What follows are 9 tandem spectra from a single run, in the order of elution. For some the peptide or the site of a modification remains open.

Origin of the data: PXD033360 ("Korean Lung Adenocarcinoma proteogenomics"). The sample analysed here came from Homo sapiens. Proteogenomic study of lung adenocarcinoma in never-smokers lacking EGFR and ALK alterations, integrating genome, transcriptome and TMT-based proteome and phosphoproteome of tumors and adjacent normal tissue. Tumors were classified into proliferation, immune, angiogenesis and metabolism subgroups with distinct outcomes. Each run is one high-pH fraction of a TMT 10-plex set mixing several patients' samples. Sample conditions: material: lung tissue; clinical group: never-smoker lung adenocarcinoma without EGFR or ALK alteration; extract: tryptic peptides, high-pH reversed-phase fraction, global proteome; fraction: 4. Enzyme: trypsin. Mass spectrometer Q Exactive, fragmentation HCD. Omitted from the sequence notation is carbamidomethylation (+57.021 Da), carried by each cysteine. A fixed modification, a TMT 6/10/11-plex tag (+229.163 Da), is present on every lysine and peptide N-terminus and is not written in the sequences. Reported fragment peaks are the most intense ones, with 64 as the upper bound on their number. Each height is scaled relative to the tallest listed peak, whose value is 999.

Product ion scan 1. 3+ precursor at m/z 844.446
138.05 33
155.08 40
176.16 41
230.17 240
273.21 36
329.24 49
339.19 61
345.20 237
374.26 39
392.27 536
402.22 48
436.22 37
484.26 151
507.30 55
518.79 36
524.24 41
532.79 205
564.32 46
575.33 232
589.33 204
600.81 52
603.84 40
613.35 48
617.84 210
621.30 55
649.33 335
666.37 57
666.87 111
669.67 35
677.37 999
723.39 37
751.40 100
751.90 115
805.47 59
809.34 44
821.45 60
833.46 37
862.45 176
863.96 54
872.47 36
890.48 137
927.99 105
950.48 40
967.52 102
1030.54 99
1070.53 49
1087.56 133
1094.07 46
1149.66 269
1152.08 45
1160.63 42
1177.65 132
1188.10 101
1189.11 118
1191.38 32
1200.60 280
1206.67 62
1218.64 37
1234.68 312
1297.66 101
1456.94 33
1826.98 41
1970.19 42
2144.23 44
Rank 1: no peptide assigned

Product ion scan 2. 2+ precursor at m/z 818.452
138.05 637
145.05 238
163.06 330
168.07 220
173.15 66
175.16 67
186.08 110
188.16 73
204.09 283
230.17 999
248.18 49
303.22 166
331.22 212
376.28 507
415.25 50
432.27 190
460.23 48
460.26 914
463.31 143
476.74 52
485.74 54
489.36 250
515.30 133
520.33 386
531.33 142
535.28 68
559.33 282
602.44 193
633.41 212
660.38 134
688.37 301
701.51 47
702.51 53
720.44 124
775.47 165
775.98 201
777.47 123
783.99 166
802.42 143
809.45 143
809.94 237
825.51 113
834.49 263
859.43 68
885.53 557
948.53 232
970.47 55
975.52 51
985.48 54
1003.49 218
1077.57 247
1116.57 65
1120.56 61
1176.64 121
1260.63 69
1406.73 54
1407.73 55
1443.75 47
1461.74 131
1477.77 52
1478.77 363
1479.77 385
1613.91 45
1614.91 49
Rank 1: TEVENGGSLGSK, probability 0.99
Identified fragments: 376.28 -> y1 +K | 463.31 -> y2 +S | 520.33 -> y3 +G | 633.41 -> y4 +L | 720.44 -> y5 +S | 777.47 -> y6 +G | 834.49 -> y7 +G | 948.53 -> y8 +N | 1077.57 -> y9 +E | 1176.64 -> y10 +V | 331.22 -> b1 +T | 460.26 -> b2 +E | 559.33 -> b3 +V | 688.37 -> b4 +E | 802.42 -> b5 +N | 859.43 -> b6 +G | 1003.49 -> b8 +GS | 1116.57 -> b9 +L | 1260.63 -> b11 +GS | 985.48 -> b8-H2O | 303.22 -> a1 | 432.27 -> a2 | 531.33 -> a3 | 660.38 -> a4 | 809.45 -> p-H2O^2+ | 809.94 -> p-NH3^2+ | 230.17 -> intact tag

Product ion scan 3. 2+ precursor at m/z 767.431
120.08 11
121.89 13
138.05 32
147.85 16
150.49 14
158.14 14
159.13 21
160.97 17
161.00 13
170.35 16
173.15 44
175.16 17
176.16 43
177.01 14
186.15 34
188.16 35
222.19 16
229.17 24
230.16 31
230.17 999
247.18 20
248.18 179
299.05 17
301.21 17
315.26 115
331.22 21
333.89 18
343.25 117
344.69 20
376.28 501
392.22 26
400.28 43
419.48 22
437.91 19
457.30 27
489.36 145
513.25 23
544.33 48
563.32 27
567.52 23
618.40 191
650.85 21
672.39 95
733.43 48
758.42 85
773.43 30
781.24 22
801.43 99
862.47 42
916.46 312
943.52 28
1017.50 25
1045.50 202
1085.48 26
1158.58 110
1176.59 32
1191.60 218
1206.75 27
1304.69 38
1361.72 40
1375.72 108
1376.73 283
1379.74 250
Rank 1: LGGSQEDQ[+0.9840]IK, probability 0.99
Identified fragments: 376.28 -> y1 +K | 489.36 -> y2 +I | 618.40 -> y3 +Q[+0.9840] | 733.43 -> y4 +D | 862.47 -> y5 +E | 1191.60 -> y9 | 343.25 -> b1 +L | 400.28 -> b2 +G | 457.30 -> b3 +G | 544.33 -> b4 +S | 672.39 -> b5 +Q | 801.43 -> b6 +E | 916.46 -> b7 +D | 1045.50 -> b8 +Q[+0.9840] | 1158.58 -> b9 +I | 315.26 -> a1 | 773.43 -> a6 | 1017.50 -> a8 | 758.42 -> p-H2O^2+ | 230.17 -> intact tag

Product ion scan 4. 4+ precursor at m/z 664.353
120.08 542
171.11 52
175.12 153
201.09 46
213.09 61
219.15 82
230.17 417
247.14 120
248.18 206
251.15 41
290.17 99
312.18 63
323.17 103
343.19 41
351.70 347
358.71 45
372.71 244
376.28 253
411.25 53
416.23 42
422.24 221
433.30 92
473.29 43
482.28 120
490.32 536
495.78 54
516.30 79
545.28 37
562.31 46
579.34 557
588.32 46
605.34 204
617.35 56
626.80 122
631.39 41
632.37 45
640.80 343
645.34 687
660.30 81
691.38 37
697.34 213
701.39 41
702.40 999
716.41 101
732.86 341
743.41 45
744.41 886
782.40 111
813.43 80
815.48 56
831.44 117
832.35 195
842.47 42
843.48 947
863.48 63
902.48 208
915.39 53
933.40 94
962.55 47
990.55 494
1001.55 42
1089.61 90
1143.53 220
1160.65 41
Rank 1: ADEDGDTPLHIAVVQGNLPAVHR via the M+1 peak, probability 0.98
Identified fragments: 175.12 -> y1 +R | 312.18 -> y2 +H | 411.25 -> y3 +V | 482.28 -> y4 +A | 579.34 -> y5 +P | 290.17 -> y5^2+ | 863.48 -> y8 +GNL | 416.23 -> b2 +AD | 545.28 -> b3 +E | 660.30 -> b4 +D | 832.35 -> b6 +GD | 933.40 -> b7 +T | 1143.53 -> b9 +PL | 640.80 -> b10^2+ +H | 697.34 -> b11^2+ +I | 732.86 -> b12^2+ +A | 782.40 -> b13^2+ +V | 562.31 -> y5-NH3 | 915.39 -> b7-H2O | 631.39 -> internal-PLHIAV | 230.17 -> intact tag

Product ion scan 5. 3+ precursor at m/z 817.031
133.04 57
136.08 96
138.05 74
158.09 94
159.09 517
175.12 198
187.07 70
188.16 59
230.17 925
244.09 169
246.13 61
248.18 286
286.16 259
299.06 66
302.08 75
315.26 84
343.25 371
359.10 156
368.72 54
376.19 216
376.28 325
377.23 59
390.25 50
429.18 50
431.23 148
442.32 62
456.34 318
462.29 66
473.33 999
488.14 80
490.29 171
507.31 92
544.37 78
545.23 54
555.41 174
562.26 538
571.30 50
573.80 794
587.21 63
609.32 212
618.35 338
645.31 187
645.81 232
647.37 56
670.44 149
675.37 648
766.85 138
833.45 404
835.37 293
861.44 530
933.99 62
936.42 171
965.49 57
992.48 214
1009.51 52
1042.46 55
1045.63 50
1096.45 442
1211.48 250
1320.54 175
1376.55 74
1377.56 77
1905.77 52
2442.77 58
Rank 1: PYQGWMM[+15.9949]VDCTCLGEGSGR, probability 0.90
Identified fragments: 175.12 -> y1 +R | 376.19 -> y4 +GSG | 562.26 -> y6 +GE | 835.37 -> y8 +CL | 936.42 -> y9 +T | 1096.45 -> y10 +C | 1211.48 -> y11 +D | 490.29 -> b2 +PY | 618.35 -> b3 +Q | 675.37 -> b4 +G | 861.44 -> b5 +W | 992.48 -> b6 +M | 158.09 -> y1-NH3 | 545.23 -> y6-NH3 | 462.29 -> a2 | 647.37 -> a4 | 833.45 -> a5 | 244.09 -> internal-GEG | 133.04 -> imm. C(cam) | 136.08 -> imm. Y | 159.09 -> imm. W | 230.17 -> intact tag

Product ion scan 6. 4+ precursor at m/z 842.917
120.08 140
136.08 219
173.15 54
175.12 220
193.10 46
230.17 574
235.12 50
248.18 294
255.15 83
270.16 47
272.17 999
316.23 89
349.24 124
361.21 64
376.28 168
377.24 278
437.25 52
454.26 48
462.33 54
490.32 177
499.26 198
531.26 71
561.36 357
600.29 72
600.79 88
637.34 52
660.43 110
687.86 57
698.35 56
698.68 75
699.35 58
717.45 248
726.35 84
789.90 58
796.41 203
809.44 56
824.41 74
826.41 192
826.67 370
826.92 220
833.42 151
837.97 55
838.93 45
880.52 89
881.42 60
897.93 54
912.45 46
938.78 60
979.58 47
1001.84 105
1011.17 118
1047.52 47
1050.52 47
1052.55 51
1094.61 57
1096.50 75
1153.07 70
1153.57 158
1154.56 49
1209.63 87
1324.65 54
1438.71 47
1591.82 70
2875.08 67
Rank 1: FIAVGYVDDTQFVRFDSDAASQRM[+15.9949]EPR via the M+3 peak, probability 0.90
Identified fragments: 175.12 -> y1 +R | 272.17 -> y2 +P | 531.26 -> y9^2+ | 377.24 -> b1 +F | 490.32 -> b2 +I | 561.36 -> b3 +A | 660.43 -> b4 +V | 717.45 -> b5 +G | 880.52 -> b6 +Y | 979.58 -> b7 +V | 1094.61 -> b8 +D | 1209.63 -> b9 +D | 1153.07 -> b18^2+ | 255.15 -> y2-NH3 | 499.26 -> y9-CH4SO^2+ | 349.24 -> a1 | 462.33 -> a2 | 120.08 -> imm. F | 136.08 -> imm. Y | 230.17 -> intact tag | 1153.57 -> b18^2+ M+1

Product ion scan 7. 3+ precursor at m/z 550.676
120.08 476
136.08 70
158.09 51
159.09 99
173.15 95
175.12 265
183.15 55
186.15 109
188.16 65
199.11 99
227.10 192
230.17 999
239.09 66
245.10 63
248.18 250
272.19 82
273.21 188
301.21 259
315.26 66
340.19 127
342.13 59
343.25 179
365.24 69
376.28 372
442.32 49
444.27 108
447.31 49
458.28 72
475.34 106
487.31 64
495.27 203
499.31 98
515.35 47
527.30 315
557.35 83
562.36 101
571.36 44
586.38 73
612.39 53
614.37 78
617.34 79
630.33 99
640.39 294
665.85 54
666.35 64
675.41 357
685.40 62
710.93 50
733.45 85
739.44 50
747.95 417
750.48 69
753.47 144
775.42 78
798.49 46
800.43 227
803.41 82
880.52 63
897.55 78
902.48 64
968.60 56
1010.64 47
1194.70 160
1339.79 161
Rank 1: APELLFFAKR, probability 0.99
Identified fragments: 175.12 -> y1 +R | 750.48 -> y4 +FAK | 897.55 -> y5 +F | 1010.64 -> y6 +L | 562.36 -> y7^2+ +L | 675.41 -> y9^2+ +PE | 301.21 -> b1 +A | 527.30 -> b3 +PE | 640.39 -> b4 +L | 753.47 -> b5 +L | 158.09 -> y1-NH3 | 515.35 -> y2-NH3 | 586.38 -> y3-NH3 | 733.45 -> y4-NH3 | 880.52 -> y5-NH3 | 273.21 -> a1 | 499.31 -> a3 | 612.39 -> a4 | 340.19 -> internal-PEL | 120.08 -> imm. F | 230.17 -> intact tag

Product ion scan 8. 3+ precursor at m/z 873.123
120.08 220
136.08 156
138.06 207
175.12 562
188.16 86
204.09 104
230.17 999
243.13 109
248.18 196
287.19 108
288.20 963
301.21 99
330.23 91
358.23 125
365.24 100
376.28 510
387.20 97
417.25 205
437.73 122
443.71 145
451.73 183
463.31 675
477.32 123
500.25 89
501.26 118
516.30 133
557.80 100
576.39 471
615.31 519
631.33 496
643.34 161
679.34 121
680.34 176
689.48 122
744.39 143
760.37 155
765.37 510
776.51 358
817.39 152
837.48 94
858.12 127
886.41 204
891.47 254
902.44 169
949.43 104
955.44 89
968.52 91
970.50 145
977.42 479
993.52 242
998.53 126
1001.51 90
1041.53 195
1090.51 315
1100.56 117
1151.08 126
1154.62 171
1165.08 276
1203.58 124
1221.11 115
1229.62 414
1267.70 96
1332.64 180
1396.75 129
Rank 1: GAGTDEGCLIEILASRTPEEIR via the M+1 peak, probability 0.99
Identified fragments: 175.12 -> y1 +R | 288.20 -> y2 +I | 417.25 -> y3 +E | 643.34 -> y5 +PE | 744.39 -> y6 +T | 993.52 -> y17^2+ | 287.19 -> b1 +G | 358.23 -> b2 +A | 516.30 -> b4 +GT | 631.33 -> b5 +D | 760.37 -> b6 +E | 817.39 -> b7 +G | 977.42 -> b8 +C | 1090.51 -> b9 +L | 1203.58 -> b10 +I | 1332.64 -> b11 +E | 1100.56 -> b19^2+ | 1165.08 -> b20^2+ +E | 970.50 -> y8-NH3 | 1041.53 -> y9-NH3 | 1154.62 -> y10-NH3 | 1267.70 -> y11-NH3 | 1396.75 -> y12-NH3 | 330.23 -> a2 | 949.43 -> a8 | 243.13 -> internal-IE | 387.20 -> internal-CLI | 230.17 -> intact tag

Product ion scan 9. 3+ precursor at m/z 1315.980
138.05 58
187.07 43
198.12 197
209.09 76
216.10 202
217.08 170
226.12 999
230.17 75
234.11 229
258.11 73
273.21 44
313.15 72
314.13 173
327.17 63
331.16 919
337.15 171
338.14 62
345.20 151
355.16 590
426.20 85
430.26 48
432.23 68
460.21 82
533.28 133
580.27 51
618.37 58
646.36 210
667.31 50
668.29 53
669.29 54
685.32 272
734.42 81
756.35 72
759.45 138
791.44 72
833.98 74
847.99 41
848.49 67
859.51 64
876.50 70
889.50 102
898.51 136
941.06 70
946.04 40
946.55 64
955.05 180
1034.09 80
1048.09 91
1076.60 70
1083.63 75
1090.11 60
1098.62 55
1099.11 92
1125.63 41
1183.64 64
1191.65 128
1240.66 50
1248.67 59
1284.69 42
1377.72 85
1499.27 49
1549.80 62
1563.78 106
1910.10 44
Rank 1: DSTLIM[+15.9949]QLLRDNLTLWTADNAGEEGGEAPQEPQS via the M+1 peak, probability 0.80
Identified fragments: 234.11 -> y2 +QS | 331.16 -> y3 +P | 460.21 -> y4 +E | 685.32 -> y6 +PQ | 756.35 -> y7 +A | 345.20 -> b1 +D | 432.23 -> b2 +S | 533.28 -> b3 +T | 646.36 -> b4 +L | 759.45 -> b5 +I | 216.10 -> y2-H2O | 217.08 -> y2-NH3 | 313.15 -> y3-H2O | 314.13 -> y3-NH3 | 667.31 -> y6-H2O | 668.29 -> y6-NH3 | 1083.63 -> b8-CH4SO | 618.37 -> a4 | 258.11 -> internal-AGE | 337.15 -> internal-PQE-H2O | 355.16 -> internal-PQE | 426.20 -> internal-EAPQ | 580.27 -> internal-PQEPQ | 230.17 -> intact tag